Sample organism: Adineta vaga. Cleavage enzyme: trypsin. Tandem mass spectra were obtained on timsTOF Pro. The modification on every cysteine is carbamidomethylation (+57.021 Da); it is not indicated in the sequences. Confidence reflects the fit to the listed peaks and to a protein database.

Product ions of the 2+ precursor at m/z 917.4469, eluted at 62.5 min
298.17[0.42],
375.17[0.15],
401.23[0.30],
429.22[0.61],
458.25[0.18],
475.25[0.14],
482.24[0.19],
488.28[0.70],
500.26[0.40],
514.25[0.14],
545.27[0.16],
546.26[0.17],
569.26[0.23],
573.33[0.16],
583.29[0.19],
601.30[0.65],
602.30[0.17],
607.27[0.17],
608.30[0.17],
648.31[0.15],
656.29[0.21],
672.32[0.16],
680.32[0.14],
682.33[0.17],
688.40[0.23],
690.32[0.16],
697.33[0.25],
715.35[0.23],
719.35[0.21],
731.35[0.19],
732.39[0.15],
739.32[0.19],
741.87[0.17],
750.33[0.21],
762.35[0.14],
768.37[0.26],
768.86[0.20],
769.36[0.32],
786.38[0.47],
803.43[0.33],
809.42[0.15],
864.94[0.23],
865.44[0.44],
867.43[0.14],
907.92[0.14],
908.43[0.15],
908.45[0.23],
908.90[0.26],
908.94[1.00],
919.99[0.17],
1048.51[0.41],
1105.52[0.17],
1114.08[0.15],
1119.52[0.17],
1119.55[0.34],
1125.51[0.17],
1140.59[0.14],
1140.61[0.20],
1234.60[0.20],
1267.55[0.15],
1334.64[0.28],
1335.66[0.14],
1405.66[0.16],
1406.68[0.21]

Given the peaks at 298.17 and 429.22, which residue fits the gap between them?
The peaks are 131.05 apart, matching methionine (M) with residue mass 131.04.

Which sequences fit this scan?
SPIMATNAMNDTVAELR
Estimated probability: 99%

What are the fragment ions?
488.28 y(4), 688.40 y(6), 803.43 y(7), 1048.51 y(9), 1119.55 y(10), 1334.64 y(12), 1405.66 y(13), 768.86 y(14) 2+, 298.17 b(3), 429.22 b(4), 500.26 b(5), 601.30 b(6), 715.35 b(7), 786.38 b(8), 608.30 y(11)-H2O 2+, 864.94 y(16)-H2O 2+, 482.24 b(5)-H2O, 583.29 b(6)-H2O, 697.33 b(7)-H2O, 768.37 b(8)-H2O, 769.36 b(8)-NH3, 908.43 precursor-H2O 2+, 908.94 precursor-NH3 2+, 865.44 y(16)-H2O 2+ isotope

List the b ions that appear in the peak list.
b3, b4, b5, b6, b7 and b8.

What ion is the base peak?
m/z: 908.94 | Ion: precursor-NH3 2+ | Description: the whole peptide after loss of ammonia

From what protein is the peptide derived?
Transmembrane protein 209 (EDS130_LOCUS13498, A0A815L667, Adineta ricciae), residues 268 to 284 (not unique: other genes encoding it, 7).

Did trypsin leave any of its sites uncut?
No missed cleavages.